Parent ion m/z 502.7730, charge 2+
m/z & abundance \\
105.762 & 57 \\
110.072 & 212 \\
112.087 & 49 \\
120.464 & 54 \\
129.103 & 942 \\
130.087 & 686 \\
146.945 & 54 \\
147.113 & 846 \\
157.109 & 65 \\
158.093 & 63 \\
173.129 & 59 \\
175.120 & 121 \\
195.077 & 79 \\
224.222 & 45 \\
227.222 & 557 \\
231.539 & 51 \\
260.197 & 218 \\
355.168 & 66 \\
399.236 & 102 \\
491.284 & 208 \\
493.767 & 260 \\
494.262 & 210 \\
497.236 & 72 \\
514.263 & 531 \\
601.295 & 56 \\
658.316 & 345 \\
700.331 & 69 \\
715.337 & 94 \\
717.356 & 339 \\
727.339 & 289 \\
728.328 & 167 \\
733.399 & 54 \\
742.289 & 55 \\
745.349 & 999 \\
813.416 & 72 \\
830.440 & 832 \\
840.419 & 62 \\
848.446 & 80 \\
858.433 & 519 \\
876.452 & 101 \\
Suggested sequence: RLEDSGSLK (confidence 0.99)
Mods: none
Calculated mass: 1003.5298 Da
Error: +1.6 ppm
Explained intensity: 80%
Backbone bonds with an ion: 7 of 8
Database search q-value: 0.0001
Taxon: Danio rerio
Measured neutral mass: 1003.531 Da
Fragment assignments: 147.11: y(1), 260.20: y(2), 491.28: y(5), 848.45: y(8), 399.24: b(3), 514.26: b(4), 601.30: b(5), 658.32: b(6), 745.35: b(7), 858.43: b(8), 129.10: y(1)-H2O, 130.09: y(1)-NH3, 497.24: b(4)-NH3, 727.34: b(7)-H2O, 728.33: b(7)-NH3, 840.42: b(8)-H2O, 717.36: a(7), 830.44: a(8), 493.77: p-H2O++, 494.26: p-NH3++, 112.09: immonium R-NH3

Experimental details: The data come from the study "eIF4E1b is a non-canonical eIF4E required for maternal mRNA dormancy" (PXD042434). organism=Danio rerio. Enzymatic digestion was performed using trypsin. Peptide fragmentation: HCD.